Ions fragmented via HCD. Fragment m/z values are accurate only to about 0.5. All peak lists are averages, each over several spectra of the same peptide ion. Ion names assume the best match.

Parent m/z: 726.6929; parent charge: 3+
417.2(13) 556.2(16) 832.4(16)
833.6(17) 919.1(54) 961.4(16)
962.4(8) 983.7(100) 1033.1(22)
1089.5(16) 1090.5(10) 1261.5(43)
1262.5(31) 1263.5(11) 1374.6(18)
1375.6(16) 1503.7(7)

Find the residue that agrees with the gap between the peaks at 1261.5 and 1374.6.
Observed 113.1, residue mass 113.1, matched to leucine or isoleucine (L/I).

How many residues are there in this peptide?
Peptide length = 18 residues.

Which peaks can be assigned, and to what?
| m/z | ion |
|---|---|
| 556.2 | y4 |
| 832.4 | y6 +FE |
| 417.2 | y6++ |
| 961.4 | y7 +E |
| 1261.5 | y10 +GDK |
| 1374.6 | y11 +I |
| 1503.7 | y12 +E |
| 833.6 | y13++ +Y |
| 919.1 | y15++ +LG |
| 983.7 | y16++ +E |
| 1033.1 | y17++ +V |
| 1089.5 | y8 or b10 |
| 962.4 | y7 M+1 |
| 1262.5 | y10 M+1 |
| 1375.6 | y11 M+1 |

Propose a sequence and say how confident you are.
- LVELGYEIGDKEFEDFFK, probability 0.99

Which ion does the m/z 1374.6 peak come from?
m/z 1374.6: y11, the last 11 residues (IGDKEFEDFFK), charge 1+.

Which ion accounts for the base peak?
The peak at m/z 983.7 is y16++: the last 16 residues (ELGYEIGDKEFEDFFK), charge 2+.

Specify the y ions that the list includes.
y4, y6, y7, y10, y11, y12, y13, y15, y16 and y17.